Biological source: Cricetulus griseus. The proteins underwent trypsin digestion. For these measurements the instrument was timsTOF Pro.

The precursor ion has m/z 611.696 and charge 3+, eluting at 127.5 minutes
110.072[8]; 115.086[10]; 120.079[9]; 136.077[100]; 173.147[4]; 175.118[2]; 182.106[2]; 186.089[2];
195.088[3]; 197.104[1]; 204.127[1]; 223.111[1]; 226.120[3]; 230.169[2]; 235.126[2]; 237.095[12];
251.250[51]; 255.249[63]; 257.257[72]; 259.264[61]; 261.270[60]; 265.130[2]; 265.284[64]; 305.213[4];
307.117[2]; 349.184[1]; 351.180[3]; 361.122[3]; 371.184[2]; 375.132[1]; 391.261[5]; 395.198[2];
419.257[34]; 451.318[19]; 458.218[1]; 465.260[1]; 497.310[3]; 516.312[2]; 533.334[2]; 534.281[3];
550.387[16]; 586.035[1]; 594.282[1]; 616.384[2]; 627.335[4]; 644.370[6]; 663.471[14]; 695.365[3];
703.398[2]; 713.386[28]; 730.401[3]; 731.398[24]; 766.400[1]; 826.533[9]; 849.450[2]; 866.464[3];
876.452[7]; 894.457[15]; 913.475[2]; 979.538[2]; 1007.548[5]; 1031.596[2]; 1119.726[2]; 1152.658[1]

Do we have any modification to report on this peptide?
Yes, it bears a TMTpro tag on the N-terminus and a TMTpro tag on K10.

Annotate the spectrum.
136.077 (imm(Y)); 419.257 (b_1); 713.386 (b_4-H2O); 731.398 (b_4); 451.318 (y_1); 550.387 (y_2); 894.457 (b_5); 663.471 (y_3); 826.533 (y_4); 876.452 (b_5-H2O); 644.370 (b_3); 1007.548 (b_6); 391.261 (a_1); 305.213 (cleaved tag); 627.335 (b_3-NH3); 866.464 (a_5); 516.312 (b_2)

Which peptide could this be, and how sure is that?
[+304.2071]-NPQSYLYLVK[+304.2071]
Chance of being right: 0.99
Competing matches: none close